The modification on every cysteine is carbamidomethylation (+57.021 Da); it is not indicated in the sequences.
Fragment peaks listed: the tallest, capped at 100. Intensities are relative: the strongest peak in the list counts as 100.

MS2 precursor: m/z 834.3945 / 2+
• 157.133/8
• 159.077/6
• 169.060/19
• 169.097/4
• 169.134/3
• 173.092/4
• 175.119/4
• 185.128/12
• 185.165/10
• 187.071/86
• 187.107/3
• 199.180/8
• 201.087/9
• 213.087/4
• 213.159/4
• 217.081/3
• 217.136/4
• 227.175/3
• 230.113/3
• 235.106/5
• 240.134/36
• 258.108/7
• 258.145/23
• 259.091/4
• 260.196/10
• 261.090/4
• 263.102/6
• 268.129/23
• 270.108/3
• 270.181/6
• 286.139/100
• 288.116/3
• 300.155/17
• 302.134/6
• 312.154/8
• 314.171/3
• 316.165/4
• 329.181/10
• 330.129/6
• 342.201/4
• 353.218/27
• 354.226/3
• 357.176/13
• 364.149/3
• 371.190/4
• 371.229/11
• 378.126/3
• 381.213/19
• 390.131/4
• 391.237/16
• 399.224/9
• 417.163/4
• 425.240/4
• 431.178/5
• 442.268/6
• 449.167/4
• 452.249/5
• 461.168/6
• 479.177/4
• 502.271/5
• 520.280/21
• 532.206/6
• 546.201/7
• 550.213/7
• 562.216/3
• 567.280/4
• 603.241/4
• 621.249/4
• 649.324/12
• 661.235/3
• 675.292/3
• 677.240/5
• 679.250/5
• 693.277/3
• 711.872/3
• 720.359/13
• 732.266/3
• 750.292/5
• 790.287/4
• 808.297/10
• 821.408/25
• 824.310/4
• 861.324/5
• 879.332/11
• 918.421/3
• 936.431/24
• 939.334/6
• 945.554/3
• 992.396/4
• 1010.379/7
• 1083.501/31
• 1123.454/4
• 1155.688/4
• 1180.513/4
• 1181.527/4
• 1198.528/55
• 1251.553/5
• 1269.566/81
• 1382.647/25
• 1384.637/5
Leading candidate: EGVIADFDTAEEMIK
Est. probability: 99%
Modifications: none | Precursor mass error: -0.9 ppm | Matched intensity: 72% | Bonds covered: 12 of 14 | Source protein: Cell shape-determining protein MreB (mreB, Q5LWC2) | Residues: 78-92 | Organism: Ruegeria pomeroyi | Stretches of unproven order: E1-G2, I14-K15
Peak labels: 286.14 [b(3)] | 187.07 [b(2)] | 1269.57 [y(11)] | 1198.53 [y(10)] | 1083.50 [y(9)] | 1382.65 [y(12)] | 821.41 [y(7)] | 936.43 [y(8)] | 268.13 [b(3)-H2O] | 258.15 [a(3)] | 520.28 [y(4)] | 169.06 [b(2)-H2O] | 381.21 [b(4)-H2O] | 300.16 [int IAD] | 391.24 [y(3)] | 720.36 [y(6)] | 649.32 [y(5)] | 185.13 [int IA] | 371.23 [a(4)] | 260.20 [y(2)] | 185.17 [int VI-CO] | 399.22 [b(4)] | 201.09 [int AE] | 157.13 [int IA-CO] | 302.13 [int TAE] | 270.18 [int GVI] | 263.10 [int DF] | 461.17 [int AEEM] | 330.13 [int AEE] | 159.08 [a(2)] | 452.25 [b(5)-H2O] | 431.18 [int TAEE] | 1251.55 [y(11)-H2O] | 502.27 [y(4)-H2O] | 235.11 [int DF-CO] | 259.09 [int EE] | 390.13 [int EEM] | 479.18 [int DFDT] | 417.16 [int DTAE] | 213.16 [int VI] | 449.17 [int ADFD] | 173.09 [int TA] | 261.09 [int EM] | 1180.51 [y(10)-H2O] | 567.28 [b(6)-H2O] | 217.08 [int DT] | 378.13 [int DFD] | 918.42 [y(8)-H2O] | 364.15 [int FDT]

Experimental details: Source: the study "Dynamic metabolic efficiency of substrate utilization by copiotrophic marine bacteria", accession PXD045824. Organisms in this study: Alteromonas macleodii and Ruegeria pomeroyi DSS-3. The sample: strain: DSS-3; material: cells; medium: acetate. Digestion of the proteins employed trypsin. Data acquired on Orbitrap Fusion.